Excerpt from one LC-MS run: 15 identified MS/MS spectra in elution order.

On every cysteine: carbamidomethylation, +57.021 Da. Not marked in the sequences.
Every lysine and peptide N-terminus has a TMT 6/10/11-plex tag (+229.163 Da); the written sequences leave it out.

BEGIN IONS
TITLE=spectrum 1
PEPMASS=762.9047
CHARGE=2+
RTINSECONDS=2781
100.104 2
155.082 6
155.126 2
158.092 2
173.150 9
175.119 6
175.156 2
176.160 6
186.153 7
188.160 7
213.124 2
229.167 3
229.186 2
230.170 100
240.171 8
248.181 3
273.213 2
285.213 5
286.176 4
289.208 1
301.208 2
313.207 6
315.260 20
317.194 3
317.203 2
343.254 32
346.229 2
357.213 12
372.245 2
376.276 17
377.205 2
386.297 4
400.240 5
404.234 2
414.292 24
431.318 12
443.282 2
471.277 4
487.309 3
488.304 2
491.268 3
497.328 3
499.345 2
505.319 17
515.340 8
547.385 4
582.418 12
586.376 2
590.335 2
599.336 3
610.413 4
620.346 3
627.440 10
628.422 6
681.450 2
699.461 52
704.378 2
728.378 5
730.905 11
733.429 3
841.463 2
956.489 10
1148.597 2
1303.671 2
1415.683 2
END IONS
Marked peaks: 230.170 tag ion; 505.319 y_2; 376.276 y_1; 730.905 p-CH4SO++; 956.489 b_7-CH4SO; 400.240 b_2-CH4SO; 728.378 b_5-CH4SO; 471.277 b_3-CH4SO; 599.336 b_4-CH4SO; 733.429 y_4; 487.309 y_2-H2O; 620.346 y_3; 841.463 b_6-CH4SO; 1148.597 y_8; 377.205 b_1
Possible identities: {"M[Oxidation]SAQELDEK": "very likely"}
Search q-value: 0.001; Protein's organism: Emiliania huxleyi

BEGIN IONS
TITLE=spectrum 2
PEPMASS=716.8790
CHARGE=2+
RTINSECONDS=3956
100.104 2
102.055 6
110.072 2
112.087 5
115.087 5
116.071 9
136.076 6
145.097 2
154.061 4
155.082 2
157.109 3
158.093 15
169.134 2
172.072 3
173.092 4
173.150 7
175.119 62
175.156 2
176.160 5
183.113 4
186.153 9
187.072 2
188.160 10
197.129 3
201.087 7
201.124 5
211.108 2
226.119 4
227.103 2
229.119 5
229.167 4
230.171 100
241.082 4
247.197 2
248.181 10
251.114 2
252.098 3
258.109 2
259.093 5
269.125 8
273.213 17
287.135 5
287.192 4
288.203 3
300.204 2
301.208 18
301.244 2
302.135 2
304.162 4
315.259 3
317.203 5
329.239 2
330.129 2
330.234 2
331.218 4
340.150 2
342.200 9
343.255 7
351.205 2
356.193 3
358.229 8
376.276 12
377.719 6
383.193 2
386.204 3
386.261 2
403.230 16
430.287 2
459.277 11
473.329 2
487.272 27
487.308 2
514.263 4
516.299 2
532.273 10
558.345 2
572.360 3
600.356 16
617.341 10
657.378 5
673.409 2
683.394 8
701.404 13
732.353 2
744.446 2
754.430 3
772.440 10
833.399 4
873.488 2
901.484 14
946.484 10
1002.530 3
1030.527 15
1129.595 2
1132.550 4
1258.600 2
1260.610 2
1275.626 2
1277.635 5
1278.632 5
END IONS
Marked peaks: 230.171 tag ion; 175.119 y_1; 487.272 b_3; 301.208 b_1; 273.213 a_1; 600.356 b_4; 403.230 y_3; 1030.527 b_8; 158.093 y_1-NH3; 901.484 b_7; 701.404 b_5; 459.277 a_3; 532.273 y_4; 772.440 b_6; 946.484 y_8; 683.394 b_5-H2O; 358.229 b_2; 201.087 int. AE; 102.055 Imm-E; 287.135 y_2-NH3; 201.124 int. EV-CO; 229.119 int. EV; 259.093 int. EE; 112.087 Imm-R-NH3; 241.082 int. EE-H2O; 1132.550 y_10; 304.162 y_2; 833.399 y_7; 173.092 int. TA; 514.263 y_4-H2O; 572.360 a_4; 754.430 b_6-H2O; 157.109 y_1-H2O; 1002.530 a_8; 386.204 y_3-NH3; 673.409 a_5; 873.488 a_7; 732.353 y_6; 187.072 int. GE; 330.129 int. AEE; 1129.595 b_9; 155.082 int. TA-H2O; 302.135 int. TAE; 145.097 int. TA-CO; 330.234 a_2; 211.108 int. EV-H2O; 744.446 a_6
Possible identities: {"AGELTAEEVER": "near certain"}
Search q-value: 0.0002; Protein's organism: Emiliania huxleyi

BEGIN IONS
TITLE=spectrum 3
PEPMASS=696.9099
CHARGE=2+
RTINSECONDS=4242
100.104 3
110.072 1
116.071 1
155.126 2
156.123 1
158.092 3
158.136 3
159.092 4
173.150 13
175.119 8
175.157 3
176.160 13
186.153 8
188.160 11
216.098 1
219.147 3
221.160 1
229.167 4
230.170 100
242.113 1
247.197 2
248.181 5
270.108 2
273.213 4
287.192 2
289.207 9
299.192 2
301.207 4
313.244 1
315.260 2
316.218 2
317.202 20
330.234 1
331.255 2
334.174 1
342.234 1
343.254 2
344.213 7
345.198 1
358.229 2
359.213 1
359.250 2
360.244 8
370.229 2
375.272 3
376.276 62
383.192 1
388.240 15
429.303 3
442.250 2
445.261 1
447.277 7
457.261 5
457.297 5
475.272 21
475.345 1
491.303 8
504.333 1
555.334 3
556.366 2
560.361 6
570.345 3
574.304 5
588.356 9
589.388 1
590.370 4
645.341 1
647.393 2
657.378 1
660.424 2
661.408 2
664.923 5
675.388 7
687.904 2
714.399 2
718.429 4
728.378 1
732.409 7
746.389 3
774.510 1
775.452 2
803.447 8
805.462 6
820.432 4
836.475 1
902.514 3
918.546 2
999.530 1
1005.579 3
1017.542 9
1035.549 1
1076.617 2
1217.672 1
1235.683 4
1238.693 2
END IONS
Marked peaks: 230.170 tag ion; 376.276 y_1; 475.272 b_3; 317.202 b_1; 388.240 b_2; 1017.542 b_9; 588.356 b_4; 289.207 a_1; 360.244 a_2; 491.303 y_2; 803.447 b_7; 732.409 b_6; 675.388 b_5; 447.277 a_3; 805.462 y_6; 560.361 a_4; 457.261 b_3-H2O; 718.429 y_5; 590.370 y_3; 570.345 b_4-H2O; 902.514 b_8; 1005.579 y_8; 775.452 a_7; 359.250 y_1-NH3; 918.546 y_7; 714.399 b_6-H2O; 1076.617 y_9; 370.229 b_2-H2O; 647.393 a_5; 687.904 p-H2O++; 661.408 y_4; 216.098 int. SGA; 657.378 b_5-H2O; 999.530 b_9-H2O
Possible identities: {"SASLSGAVDK": "near certain"}
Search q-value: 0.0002; Protein's organism: Emiliania huxleyi

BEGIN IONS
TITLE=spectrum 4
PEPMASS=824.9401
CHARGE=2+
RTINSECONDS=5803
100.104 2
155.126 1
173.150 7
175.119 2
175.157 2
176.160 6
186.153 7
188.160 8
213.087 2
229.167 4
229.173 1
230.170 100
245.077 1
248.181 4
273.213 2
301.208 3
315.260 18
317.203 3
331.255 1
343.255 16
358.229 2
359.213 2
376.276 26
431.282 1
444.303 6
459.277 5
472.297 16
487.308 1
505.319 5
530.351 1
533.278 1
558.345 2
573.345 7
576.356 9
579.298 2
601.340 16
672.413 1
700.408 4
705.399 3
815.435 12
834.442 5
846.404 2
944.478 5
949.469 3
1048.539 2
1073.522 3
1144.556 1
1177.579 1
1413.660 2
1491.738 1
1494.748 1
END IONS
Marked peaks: 230.170 tag ion; 376.276 y_1; 315.260 a_1; 601.340 b_3; 343.255 b_1; 472.297 b_2; 815.435 b_5; 576.356 y_3; 573.345 a_3; 444.303 a_2; 834.442 y_5; 505.319 y_2; 944.478 b_6; 700.408 b_4; 949.469 y_6; 1073.522 b_7; 705.399 y_4; 1048.539 y_7; 558.345 y_3-H2O; 487.308 y_2-H2O; 1144.556 b_8; 245.077 int. DE; 672.413 a_4; 1177.579 y_8
Possible identities: {"IEEVDEEAEK": "near certain"}
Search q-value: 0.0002

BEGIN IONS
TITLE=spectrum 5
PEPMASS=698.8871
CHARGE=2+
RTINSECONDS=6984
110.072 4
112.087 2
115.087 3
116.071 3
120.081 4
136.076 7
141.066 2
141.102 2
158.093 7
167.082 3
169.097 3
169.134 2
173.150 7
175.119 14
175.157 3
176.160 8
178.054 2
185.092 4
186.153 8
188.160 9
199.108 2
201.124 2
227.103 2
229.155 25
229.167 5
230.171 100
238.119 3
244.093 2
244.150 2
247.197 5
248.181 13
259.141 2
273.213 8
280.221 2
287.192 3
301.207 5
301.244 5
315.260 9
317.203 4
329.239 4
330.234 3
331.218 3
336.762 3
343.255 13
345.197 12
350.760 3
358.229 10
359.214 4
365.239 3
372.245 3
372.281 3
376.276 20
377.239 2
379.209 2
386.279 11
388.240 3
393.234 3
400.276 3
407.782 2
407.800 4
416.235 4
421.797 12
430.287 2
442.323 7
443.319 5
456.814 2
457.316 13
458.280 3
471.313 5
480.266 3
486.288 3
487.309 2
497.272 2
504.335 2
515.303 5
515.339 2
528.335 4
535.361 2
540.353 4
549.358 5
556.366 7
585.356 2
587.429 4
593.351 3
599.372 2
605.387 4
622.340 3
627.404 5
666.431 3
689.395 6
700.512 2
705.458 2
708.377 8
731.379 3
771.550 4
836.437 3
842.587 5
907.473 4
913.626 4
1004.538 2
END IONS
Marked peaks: 230.171 tag ion; 175.119 y_1; 345.197 y_6++; 708.377 b_4; 136.076 Imm-Y; 158.093 y_1-NH3; 689.395 y_6; 907.473 b_6; 365.239 a_1; 836.437 b_5; 393.234 b_1; 480.266 b_2; 593.351 b_3; 112.087 Imm-R-NH3; 259.141 y_2-NH3; 1004.538 y_9
Possible identities: {"YSLDQALTTR": "very likely"}
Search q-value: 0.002

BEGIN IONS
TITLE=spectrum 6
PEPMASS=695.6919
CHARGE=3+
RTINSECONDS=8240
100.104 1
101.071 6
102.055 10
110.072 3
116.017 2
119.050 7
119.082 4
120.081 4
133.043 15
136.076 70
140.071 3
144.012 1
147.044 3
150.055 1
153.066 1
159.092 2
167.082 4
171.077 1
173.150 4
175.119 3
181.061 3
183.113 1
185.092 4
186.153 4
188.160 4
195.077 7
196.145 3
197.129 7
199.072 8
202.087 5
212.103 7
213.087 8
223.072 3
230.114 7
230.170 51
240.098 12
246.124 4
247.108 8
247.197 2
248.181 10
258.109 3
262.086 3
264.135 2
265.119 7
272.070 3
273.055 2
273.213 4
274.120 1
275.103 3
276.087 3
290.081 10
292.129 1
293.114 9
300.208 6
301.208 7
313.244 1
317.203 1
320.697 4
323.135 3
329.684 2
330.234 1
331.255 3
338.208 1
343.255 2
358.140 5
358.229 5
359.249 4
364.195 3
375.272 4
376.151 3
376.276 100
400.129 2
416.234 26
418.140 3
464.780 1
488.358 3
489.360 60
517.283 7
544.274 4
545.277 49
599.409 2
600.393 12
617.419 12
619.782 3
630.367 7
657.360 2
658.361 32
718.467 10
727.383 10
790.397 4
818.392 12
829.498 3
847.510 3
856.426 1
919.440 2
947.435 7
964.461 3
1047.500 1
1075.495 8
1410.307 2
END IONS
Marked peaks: 376.276 y_1; 136.076 Imm-Y; 489.360 y_2; 230.170 tag ion; 545.277 b_3; 658.361 b_4; 416.234 b_2; 133.043 Imm-C(cam); 240.098 int. EQ-H2O; 818.392 b_5; 600.393 y_3-NH3; 617.419 y_3; 290.081 int. CE; 102.055 Imm-E; 718.467 y_4; 293.114 int. YE; 1075.495 b_7; 265.119 int. YE-CO; 230.114 int. TQ; 947.435 b_6; 517.283 a_3; 630.367 a_4; 212.103 int. TQ-H2O; 301.208 b_1; 101.071 Imm-Q; 790.397 a_5; 359.249 y_1-NH3; 273.213 a_1; 418.140 int. CEQ; 275.103 int. YE-H2O; 272.070 int. CE-H2O; 262.086 int. CE-CO; 258.109 int. EQ; 847.510 y_5; 829.498 y_5-H2O; 400.129 int. CEQ-H2O; 919.440 a_6; 599.409 y_3-H2O; 264.135 int. QY-CO; 292.129 int. QY; 274.120 int. LC; 1047.500 a_7
Possible identities: {"ADELCEQYETQLK": "near certain"}
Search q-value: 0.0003; Protein's organism: Emiliania huxleyi

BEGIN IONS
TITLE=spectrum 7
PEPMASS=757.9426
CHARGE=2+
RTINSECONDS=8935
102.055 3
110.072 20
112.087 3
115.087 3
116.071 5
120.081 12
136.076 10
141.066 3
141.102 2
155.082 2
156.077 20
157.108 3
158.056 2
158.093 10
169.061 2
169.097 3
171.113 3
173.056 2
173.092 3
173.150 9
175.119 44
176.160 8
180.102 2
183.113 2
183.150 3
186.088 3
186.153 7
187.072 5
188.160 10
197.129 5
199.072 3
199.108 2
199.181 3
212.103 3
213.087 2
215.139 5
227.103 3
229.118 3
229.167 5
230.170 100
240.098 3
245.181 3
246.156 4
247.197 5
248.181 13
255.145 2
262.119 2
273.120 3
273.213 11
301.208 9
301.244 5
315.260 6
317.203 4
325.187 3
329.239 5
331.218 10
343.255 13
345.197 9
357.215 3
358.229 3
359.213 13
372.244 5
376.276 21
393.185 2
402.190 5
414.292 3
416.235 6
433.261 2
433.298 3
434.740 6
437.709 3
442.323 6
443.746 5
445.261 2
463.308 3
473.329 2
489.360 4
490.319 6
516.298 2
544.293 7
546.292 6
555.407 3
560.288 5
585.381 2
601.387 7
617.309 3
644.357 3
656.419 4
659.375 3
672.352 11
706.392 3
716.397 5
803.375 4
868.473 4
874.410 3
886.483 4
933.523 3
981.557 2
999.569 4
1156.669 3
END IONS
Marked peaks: 230.170 tag ion; 175.119 y_1; 359.213 b_1; 672.352 b_4; 331.218 a_1; 158.093 y_1-NH3; 544.293 b_3; 416.235 b_2; 868.473 b_6-H2O; 886.483 b_6; 999.569 b_7; 102.055 Imm-E; 112.087 Imm-R-NH3; 357.215 y_6-NH3++; 644.357 a_4; 1156.669 y_10; 273.120 y_2-NH3; 157.108 y_1-H2O; 516.298 a_3; 981.557 b_7-H2O
Possible identities: {"EGQQITLLIDR": "near certain"}
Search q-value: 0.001

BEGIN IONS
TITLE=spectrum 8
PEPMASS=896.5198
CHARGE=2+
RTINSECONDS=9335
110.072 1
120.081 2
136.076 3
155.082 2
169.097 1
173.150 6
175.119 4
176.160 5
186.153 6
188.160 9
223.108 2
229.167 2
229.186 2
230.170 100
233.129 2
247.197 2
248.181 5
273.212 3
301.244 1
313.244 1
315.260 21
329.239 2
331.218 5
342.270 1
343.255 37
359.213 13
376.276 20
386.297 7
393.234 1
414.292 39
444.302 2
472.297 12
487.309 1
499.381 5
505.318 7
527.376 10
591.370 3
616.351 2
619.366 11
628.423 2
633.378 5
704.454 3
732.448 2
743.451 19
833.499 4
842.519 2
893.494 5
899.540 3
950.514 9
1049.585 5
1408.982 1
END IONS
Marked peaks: 230.170 tag ion; 414.292 b_2; 343.255 b_1; 315.260 a_1; 376.276 y_1; 743.451 b_5; 527.376 b_3; 950.514 y_6; 505.318 y_2; 386.297 a_2; 499.381 a_3; 633.378 y_3; 893.494 y_5; 1049.585 y_7; 136.076 Imm-Y; 899.540 b_7; 628.423 b_4; 842.519 b_6; 155.082 int. GP; 616.351 y_3-NH3; 487.309 y_2-H2O
Possible identities: {"LAITDVGPYQEK": "near certain"}
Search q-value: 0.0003

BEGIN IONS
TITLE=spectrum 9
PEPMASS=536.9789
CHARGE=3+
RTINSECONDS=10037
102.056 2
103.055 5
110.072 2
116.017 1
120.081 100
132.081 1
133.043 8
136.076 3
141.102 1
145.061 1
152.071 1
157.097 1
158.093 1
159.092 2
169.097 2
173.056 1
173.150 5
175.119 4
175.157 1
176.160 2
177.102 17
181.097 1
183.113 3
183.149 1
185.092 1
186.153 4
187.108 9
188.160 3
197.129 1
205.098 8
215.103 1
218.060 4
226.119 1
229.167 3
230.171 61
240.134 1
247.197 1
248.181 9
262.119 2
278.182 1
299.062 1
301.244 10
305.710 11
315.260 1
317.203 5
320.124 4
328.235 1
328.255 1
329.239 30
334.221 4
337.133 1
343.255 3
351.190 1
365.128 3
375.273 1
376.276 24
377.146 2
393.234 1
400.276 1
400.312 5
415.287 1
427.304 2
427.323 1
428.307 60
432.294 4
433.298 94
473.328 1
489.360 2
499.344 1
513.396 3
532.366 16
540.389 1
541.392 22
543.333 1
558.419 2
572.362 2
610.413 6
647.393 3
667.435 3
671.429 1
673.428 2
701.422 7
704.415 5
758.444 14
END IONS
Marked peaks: 120.081 Imm-F; 433.298 y_2; 230.171 tag ion; 428.307 b_2; 329.239 b_1; 376.276 y_1; 541.392 b_3; 177.102 int. GF-CO; 532.366 y_3; 758.444 b_5; 301.244 a_1; 187.108 int. DV-CO; 205.098 int. GF; 133.043 Imm-C(cam); 701.422 b_4; 400.312 a_2; 704.415 y_5; 218.060 int. CG; 320.124 int. FGD; 647.393 y_4; 365.128 int. CGF; 513.396 a_3; 262.119 int. GFG; 673.428 a_4; 377.146 int. GFGD; 415.287 y_2-H2O; 173.056 int. GD; 145.061 int. GD-CO; 215.103 int. DV; 157.097 int. VG
Possible identities: {"VVICGFGDVGK": "near certain"}
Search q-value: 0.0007

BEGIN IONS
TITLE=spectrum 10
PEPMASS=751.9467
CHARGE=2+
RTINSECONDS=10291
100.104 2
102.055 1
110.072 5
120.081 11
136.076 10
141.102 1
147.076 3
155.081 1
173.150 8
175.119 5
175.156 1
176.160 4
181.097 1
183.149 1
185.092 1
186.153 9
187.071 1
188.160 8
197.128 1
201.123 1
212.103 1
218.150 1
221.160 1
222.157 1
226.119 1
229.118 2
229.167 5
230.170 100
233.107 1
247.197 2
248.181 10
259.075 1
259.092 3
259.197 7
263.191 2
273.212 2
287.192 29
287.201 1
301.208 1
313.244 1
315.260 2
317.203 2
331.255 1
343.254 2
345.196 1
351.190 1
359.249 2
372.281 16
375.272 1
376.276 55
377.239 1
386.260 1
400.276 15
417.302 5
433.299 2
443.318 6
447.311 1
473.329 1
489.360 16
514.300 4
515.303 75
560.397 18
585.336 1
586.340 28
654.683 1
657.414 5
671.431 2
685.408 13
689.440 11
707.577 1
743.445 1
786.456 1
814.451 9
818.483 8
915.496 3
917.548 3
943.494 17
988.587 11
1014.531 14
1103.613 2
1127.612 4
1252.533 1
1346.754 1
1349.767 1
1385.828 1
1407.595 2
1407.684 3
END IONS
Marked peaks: 230.170 tag ion; 515.303 b_3; 376.276 y_1; 287.192 b_1; 586.340 b_4; 560.397 y_3; 943.494 b_7; 489.360 y_2; 372.281 a_2; 400.276 b_2; 1014.531 b_8; 685.408 b_5; 988.587 y_7; 689.440 y_4; 814.451 b_6; 818.483 y_5; 259.197 a_1; 657.414 a_5; 1127.612 b_9; 915.496 a_7; 917.548 y_6; 259.092 int. EE; 359.249 y_1-NH3; 229.118 int. LD; 671.431 y_4-H2O; 1103.613 y_8; 187.071 int. DA; 102.055 Imm-E; 786.456 a_6; 201.123 int. LD-CO
Possible identities: {"GLDAVEEALK": "near certain"}
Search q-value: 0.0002

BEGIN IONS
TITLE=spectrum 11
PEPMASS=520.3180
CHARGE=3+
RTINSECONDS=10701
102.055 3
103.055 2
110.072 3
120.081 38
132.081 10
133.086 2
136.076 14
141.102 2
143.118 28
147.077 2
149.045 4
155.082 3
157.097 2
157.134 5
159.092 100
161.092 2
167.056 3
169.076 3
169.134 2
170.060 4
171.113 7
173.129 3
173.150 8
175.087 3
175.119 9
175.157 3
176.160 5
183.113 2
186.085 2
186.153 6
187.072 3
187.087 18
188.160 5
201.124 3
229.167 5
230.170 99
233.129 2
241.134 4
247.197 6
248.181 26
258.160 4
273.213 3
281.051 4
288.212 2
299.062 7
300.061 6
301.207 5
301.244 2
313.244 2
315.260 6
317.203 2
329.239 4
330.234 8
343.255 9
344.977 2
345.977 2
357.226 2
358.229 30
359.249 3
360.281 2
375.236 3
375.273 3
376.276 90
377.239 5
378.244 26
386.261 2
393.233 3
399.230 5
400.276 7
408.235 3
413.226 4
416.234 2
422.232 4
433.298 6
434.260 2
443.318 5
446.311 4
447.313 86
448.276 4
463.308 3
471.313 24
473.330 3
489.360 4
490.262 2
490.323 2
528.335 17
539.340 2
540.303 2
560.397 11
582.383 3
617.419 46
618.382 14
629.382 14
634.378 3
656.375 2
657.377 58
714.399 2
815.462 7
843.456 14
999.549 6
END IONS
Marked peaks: 159.092 Imm-W; 230.170 tag ion; 376.276 y_1; 447.313 y_2; 657.377 b_4; 617.419 y_4; 358.229 b_1; 143.118 int. LG-CO; 471.313 b_2; 528.335 b_3; 843.456 b_5; 629.382 a_4; 560.397 y_3; 330.234 a_1; 171.113 int. LG; 815.462 a_5; 999.549 b_7; 443.318 a_2; 187.072 int. GE; 359.249 y_1-NH3; 102.055 Imm-E; 157.097 int. VG
Possible identities: {"QLGEWVGLAK": "near certain"}
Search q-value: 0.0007; Protein's organism: Emiliania huxleyi

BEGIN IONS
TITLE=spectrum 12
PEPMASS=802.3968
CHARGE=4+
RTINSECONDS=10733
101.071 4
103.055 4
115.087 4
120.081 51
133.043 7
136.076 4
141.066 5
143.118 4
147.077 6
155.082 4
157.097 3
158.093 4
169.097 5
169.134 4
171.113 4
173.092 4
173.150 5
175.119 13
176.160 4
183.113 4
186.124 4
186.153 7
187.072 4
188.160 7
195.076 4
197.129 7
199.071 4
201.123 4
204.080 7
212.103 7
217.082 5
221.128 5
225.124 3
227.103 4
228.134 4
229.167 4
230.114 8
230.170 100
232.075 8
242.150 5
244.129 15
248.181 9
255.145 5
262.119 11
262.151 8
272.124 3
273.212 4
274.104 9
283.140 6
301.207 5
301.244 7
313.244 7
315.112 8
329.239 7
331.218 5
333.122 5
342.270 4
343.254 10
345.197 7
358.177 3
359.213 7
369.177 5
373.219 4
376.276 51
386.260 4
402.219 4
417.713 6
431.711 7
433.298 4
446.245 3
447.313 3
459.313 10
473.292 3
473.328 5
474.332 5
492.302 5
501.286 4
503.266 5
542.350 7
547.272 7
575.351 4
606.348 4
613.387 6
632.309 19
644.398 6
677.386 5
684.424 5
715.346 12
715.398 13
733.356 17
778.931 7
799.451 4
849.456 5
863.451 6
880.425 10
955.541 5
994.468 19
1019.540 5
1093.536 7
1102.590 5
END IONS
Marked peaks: 230.170 tag ion; 376.276 y_1; 120.081 Imm-F; 994.468 b_7; 632.309 b_4; 733.356 b_5; 715.346 b_5-H2O; 880.425 b_6; 459.313 y_2-CH4SO; 274.104 int. SGE; 315.112 int. CAT-H2O; 133.043 Imm-C(cam); 1093.536 b_8; 359.213 b_1; 863.451 y_6-CH4SO; 503.266 b_3; 333.122 int. CAT; 242.150 int. GLA; 1019.540 y_8-CH4SO; 677.386 y_4-CH4SO; 331.218 a_1; 606.348 y_3-CH4SO; 101.071 Imm-Q; 228.134 int. AGV; 272.124 int. GVD; 446.245 b_2
Possible identities: {"ESGETFNVCATQLSEGLAGVDAAM[Oxidation]M[Oxidation]K": "very likely"}
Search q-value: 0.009; Protein's organism: Emiliania huxleyi

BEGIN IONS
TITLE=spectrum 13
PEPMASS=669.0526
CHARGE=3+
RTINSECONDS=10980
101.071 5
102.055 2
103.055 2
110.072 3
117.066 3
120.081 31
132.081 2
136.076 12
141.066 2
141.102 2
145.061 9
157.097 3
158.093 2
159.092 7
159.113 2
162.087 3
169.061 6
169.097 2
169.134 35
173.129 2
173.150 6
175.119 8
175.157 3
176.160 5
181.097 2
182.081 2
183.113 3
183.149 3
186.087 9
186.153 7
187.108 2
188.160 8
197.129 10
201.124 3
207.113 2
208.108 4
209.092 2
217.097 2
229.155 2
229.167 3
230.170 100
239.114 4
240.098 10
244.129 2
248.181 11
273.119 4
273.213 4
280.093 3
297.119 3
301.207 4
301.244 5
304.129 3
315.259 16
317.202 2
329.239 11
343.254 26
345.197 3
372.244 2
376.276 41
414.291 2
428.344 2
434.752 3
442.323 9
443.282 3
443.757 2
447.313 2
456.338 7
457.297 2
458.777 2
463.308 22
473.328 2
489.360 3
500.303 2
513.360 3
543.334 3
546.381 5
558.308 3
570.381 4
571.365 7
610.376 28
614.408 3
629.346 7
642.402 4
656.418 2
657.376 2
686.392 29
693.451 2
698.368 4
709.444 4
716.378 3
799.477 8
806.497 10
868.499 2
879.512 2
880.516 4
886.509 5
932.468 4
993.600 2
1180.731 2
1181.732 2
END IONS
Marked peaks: 230.170 tag ion; 376.276 y_1; 120.081 Imm-F; 686.392 b_4; 610.376 y_3; 463.308 y_2; 329.239 b_1; 806.497 y_5; 442.323 b_2; 799.477 b_5; 571.365 b_3; 101.071 Imm-Q; 301.244 a_1; 886.509 b_6; 709.444 y_4; 273.119 int. SGQ; 102.055 Imm-E; 868.499 b_6-H2O; 458.777 y_6-H2O++
Possible identities: {"VLEDLSGQQPVFSK": "near certain"}
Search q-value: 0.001
Another precursor seems to contribute: LIGEFGLK (2+, m/z 667.93): 456.338 b_2; 489.360 y_2; 513.360 b_3; 546.381 y_3; 642.402 b_4; 693.451 y_4; 879.512 y_6

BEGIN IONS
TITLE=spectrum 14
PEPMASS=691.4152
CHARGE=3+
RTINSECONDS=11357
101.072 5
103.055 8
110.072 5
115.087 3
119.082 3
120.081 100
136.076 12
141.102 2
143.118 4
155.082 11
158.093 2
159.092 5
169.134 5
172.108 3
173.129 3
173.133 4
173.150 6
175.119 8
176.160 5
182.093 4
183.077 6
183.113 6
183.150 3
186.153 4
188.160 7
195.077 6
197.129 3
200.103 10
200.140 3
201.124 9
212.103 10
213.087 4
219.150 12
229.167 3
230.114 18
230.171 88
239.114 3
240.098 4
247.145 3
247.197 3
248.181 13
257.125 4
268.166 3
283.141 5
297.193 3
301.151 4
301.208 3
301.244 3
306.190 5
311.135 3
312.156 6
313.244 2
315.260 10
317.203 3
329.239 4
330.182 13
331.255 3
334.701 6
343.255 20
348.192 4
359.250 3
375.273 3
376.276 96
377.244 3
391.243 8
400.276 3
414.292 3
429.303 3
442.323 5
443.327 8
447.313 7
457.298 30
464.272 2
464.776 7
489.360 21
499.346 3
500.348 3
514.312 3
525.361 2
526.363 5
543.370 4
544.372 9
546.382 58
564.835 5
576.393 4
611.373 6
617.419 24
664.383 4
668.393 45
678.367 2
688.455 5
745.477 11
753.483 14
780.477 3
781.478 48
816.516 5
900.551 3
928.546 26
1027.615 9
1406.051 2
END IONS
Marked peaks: 120.081 Imm-F; 376.276 y_1; 230.171 tag ion; 546.382 y_3; 781.478 b_6; 668.393 b_5; 457.298 b_2; 928.546 b_7; 617.419 y_4; 489.360 y_2; 343.255 b_1; 230.114 int. TQ; 753.483 a_6; 330.182 int. FVT-H2O; 219.150 int. FV-CO; 155.082 int. PG; 745.477 y_6; 315.260 a_1; 200.103 int. QA; 212.103 int. NP; 201.124 int. VT; 1027.615 b_8; 183.113 int. VT-H2O; 611.373 b_4; 101.072 Imm-Q; 688.455 y_5; 283.141 int. TQA-H2O; 816.516 y_7; 301.151 int. TQA; 348.192 int. FVT; 257.125 int. QAG; 359.250 y_1-NH3; 514.312 y_9-H2O++; 247.145 int. FV; 429.303 a_2; 172.108 int. QA-CO; 173.129 int. VT-CO; 900.551 a_7; 464.272 y_8-NH3++
Possible identities: {"LNPGGIFVTQAGAAGIK": "near certain"}
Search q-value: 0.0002; Protein's organism: Emiliania huxleyi

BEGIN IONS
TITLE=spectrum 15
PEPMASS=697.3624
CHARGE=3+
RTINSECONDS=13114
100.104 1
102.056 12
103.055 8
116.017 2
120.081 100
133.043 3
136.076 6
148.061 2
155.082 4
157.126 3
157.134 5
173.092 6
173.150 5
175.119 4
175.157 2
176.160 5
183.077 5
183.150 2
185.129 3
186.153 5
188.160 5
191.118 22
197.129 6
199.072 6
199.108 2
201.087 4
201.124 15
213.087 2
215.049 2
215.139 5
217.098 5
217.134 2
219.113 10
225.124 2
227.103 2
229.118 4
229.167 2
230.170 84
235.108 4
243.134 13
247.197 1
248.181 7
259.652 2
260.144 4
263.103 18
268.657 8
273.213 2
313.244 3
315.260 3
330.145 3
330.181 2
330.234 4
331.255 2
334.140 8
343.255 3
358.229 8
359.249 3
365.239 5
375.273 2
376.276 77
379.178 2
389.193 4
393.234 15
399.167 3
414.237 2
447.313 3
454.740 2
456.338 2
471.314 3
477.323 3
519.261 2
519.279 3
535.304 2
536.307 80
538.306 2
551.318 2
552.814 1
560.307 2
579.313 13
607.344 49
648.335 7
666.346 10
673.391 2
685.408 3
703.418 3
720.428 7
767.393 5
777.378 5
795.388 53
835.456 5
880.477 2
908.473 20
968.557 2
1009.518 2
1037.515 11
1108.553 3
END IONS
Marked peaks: 120.081 Imm-F; 230.170 tag ion; 536.307 y_2; 376.276 y_1; 795.388 b_4; 607.344 y_3; 191.118 int. AF-CO; 908.473 b_5; 263.103 int. FD; 201.124 int. DL-CO; 393.234 b_1; 243.134 int. EI; 579.313 b_2; 102.056 Imm-E; 1037.515 b_6; 219.113 int. AF; 666.346 b_3; 334.140 int. AFD; 268.657 y_2++; 720.428 y_4; 136.076 Imm-Y; 173.092 int. EA-CO; 835.456 y_5; 365.239 a_1; 157.134 int. LA-CO; 777.378 b_4-H2O; 767.393 a_4; 183.077 int. EA-H2O; 215.139 int. EI-CO; 201.087 int. EA; 229.118 int. DL; 235.108 int. FD-CO; 260.144 y_2-NH3++; 519.279 y_2-NH3; 133.043 Imm-C(cam); 185.129 int. LA; 1108.553 b_7; 359.249 y_1-NH3; 551.318 a_2; 225.124 int. EI-H2O; 880.477 a_5; 1009.518 a_6
Possible identities: {"YWSEIEAFDLACK": "near certain"}
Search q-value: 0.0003; Protein's organism: Emiliania huxleyi

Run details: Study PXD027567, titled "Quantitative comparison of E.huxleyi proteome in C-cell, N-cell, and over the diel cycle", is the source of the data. This one is from Emiliania huxleyi. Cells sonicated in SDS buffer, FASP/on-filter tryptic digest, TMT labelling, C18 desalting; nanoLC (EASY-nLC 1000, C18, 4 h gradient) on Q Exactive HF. The protease here was trypsin. The spectra come from Q Exactive HF, and fragmentation was by HCD.